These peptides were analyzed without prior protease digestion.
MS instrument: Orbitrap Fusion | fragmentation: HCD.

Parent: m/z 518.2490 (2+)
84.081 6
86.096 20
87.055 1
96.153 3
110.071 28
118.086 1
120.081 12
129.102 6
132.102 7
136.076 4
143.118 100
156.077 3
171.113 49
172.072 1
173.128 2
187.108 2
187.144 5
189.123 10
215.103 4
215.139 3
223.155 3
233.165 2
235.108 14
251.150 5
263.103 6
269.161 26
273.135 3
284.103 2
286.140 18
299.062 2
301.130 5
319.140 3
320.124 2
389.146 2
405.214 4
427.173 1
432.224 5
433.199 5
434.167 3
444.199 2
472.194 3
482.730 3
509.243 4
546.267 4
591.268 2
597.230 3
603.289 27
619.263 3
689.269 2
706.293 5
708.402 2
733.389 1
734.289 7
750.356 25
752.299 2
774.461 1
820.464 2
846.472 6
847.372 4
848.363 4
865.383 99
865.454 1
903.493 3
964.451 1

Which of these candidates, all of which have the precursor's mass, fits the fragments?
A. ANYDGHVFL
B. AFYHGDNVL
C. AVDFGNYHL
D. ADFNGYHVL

Choose C, AVDFGNYHL. Series b and y, matched ions: 3 for A, 3 for B, 12 for C and 3 for D.

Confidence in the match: 99%
Matched peaks: 86.096 = L/I immonium, 87.055 = N immonium, 110.071 = H immonium, 120.081 = F immonium, 132.102 = y1, 136.076 = Y immonium, 143.118 = a2, 171.113 = b2, 172.072 = int(GN), 187.108 = int(VD-CO), 215.103 = int(VD), 235.108 = int(DF-CO), 251.150 = y2-H2O, 263.103 = int(DF), 269.161 = y2, 273.135 = int(YH-CO), 286.140 = b3, 301.130 = int(YH), 319.140 = int(FGN), 320.124 = int(DFG), 432.224 = y3, 433.199 = y7 2+, 434.167 = int(DFGN), 472.194 = int(GNYH), 482.730 = y8 2+, 509.243 = precursor-H2O 2+, 546.267 = y4, 603.289 = y5, 750.356 = y6, 847.372 = y7-H2O, 848.363 = y7-NH3, 865.383 = y7, 964.451 = y8